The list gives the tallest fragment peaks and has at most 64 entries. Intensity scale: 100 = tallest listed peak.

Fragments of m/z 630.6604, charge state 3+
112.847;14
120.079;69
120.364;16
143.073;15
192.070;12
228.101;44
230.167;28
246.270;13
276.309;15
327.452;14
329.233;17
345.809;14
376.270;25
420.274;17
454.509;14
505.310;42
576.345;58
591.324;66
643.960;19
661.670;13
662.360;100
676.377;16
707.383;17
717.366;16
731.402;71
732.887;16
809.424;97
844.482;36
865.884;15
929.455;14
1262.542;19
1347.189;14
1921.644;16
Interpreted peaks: imm F at 120.079, whole tag at 230.167, b(1) at 329.233, y(1) at 376.270, y(2) at 505.310, y(3) at 576.345, b(3) at 591.324, b(4) at 662.360, y(4) at 707.383, b(5) at 809.424
Rank 1: [TMT6plex]-VFDAFLNM[Oxidation]MAEK[TMT6plex]
Probability: 98%
Next best: nothing close
Chemical formula: C80[13C]8H138N16[15N]2O23S2 | Precursor mass error: -12.6 ppm | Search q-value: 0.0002 | Source protein: Phosphatidylinositol 4-kinase alpha (Pi4ka, E9Q3L2) | Location: 946-957

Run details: The sample was prepared from Mus musculus. Experimental condition: run type: fraction series; material: striatum; mixed conditions: vehicle + L-dopa and sitagliptin + L-dopa; fraction: fraction 03. Protease used: trypsin. The instrument in this experiment was Orbitrap Exploris 240; ions were fragmented by HCD.